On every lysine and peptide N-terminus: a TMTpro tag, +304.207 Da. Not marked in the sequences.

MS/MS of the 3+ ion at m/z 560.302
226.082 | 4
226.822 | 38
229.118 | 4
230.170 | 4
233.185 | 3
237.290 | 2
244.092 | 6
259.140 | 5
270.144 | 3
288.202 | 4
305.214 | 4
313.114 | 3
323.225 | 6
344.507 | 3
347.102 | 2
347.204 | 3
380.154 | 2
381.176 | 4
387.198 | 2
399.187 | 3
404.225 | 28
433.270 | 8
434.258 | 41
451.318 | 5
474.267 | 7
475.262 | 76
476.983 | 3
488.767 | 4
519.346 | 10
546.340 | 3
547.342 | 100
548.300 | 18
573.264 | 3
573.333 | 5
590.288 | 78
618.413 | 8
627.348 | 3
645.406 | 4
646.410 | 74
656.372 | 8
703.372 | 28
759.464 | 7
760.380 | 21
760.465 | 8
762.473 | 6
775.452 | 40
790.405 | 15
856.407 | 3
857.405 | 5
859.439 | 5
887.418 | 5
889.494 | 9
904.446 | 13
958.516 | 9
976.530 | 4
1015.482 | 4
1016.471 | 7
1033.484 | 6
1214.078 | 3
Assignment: ELVENSIDAGATR (confidence 0.50); alternatively ELVENSLDAGATR (confidence 0.50)
The sequence fits with Ile and with Leu.
Neutral mass: 1677.884 Da
Peak identities (first sequence): [(547.342, "b2"), (590.288, "y6"), (475.262, "y5"), (646.410, "b3"), (434.258, "b1"), (775.452, "b4"), (404.225, "y4"), (703.372, "y7"), (790.405, "y8"), (904.446, "y9"), (519.346, "a2"), (958.516, "b6-H2O"), (889.494, "b5"), (618.413, "a3"), (1016.471, "y10-NH3"), (244.092, "internal EN"), (1033.484, "y10"), (259.140, "y2-NH3"), (887.418, "y9-NH3"), (229.118, "internal VE"), (226.082, "internal EN-H2O"), (976.530, "b6"), (1015.482, "y10-H2O"), (305.214, "tag ion"), (573.264, "y6-NH3"), (347.204, "y3"), (387.198, "y4-NH3")]

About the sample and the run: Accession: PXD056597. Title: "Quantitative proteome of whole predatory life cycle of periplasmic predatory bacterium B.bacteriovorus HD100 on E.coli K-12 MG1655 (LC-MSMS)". The sample material stems from Bdellovibrio bacteriovorus HD100. Experimental condition: strain: HD100 and K-12 MG1655; material: cell pellet; genotype: wild type; medium: Ca/HEPES buffer. The peptides come from proteins digested with trypsin. Mass spectrometer: Orbitrap Fusion Lumos.